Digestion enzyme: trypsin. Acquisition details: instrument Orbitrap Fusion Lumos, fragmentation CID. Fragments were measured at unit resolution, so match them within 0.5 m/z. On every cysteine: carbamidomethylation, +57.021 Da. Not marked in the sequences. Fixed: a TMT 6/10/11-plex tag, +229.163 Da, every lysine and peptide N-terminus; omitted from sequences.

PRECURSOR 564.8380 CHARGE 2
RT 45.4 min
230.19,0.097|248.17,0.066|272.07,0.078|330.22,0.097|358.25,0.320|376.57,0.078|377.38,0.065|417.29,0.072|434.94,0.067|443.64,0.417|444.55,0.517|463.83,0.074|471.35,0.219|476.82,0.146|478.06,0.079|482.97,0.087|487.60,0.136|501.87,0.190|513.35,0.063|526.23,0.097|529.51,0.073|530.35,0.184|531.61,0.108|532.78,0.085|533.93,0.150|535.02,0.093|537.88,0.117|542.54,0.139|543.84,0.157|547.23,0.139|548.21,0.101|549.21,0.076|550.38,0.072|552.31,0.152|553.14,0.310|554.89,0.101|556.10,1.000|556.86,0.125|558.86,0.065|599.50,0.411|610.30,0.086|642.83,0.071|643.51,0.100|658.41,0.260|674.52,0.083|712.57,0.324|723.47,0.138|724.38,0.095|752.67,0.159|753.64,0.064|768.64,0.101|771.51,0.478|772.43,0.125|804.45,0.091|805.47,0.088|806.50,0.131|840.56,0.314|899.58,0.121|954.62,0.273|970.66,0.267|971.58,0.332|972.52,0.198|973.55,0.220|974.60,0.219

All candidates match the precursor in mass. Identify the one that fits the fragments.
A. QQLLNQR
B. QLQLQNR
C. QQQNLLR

Which one? B, QLQLQNR. b and y ions matched to peaks: 8 for A, 10 for B and 4 for C.

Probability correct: 0.99
Identified fragments: 417.29 [y3] | 530.35 [y4] | 658.41 [y5] | 771.51 [y6] | 358.25 [b1] | 471.35 [b2] | 599.50 [b3] | 712.57 [b4] | 840.56 [b5] | 954.62 [b6] | 513.35 [y4-NH3] | 556.10 [precursor-H2O++] | 772.43 [y6 isotope]